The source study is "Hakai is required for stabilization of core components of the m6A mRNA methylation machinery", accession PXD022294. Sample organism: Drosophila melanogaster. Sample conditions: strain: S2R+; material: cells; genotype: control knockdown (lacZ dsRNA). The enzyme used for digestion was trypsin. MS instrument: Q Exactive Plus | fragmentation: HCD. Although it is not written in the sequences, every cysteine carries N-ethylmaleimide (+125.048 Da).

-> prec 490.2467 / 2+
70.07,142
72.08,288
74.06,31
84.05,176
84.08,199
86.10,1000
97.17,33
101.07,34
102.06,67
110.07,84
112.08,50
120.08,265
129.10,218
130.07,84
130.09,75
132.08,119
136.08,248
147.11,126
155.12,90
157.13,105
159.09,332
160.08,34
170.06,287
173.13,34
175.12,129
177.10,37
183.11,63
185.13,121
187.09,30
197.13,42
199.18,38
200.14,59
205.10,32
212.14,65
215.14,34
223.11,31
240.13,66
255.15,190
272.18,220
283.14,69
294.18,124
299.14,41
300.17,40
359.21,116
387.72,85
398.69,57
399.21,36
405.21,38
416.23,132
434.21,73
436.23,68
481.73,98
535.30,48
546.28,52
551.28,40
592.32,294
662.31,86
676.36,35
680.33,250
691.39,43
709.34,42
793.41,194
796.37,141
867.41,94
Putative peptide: WLEQEFK
Assignment confidence: very high
Next best: -
Elemental formula: C47H66N10O13
Precursor mass error: -2.3 ppm
Intensity explained: 47%
Backbone bonds with an ion: 5 of 6
Source protein: LD36341p (Smg5, Q9V414)
Residues: 1065-1071
Species: Drosophila melanogaster
Fragment matches:
147.11	y1
294.18	y2
551.28	y4
680.33	y5
793.41	y6
300.17	b2
129.10	y1-H2O
130.09	y1-NH3
405.21	y3-H2O
662.31	y5-H2O
272.18	a2
481.73	parent-NH3 2+
84.05	imm. E-H2O
84.08	imm. K-NH3
86.10	imm. L/I
101.07	imm. Q
102.06	imm. E
120.08	imm. F
159.09	imm. W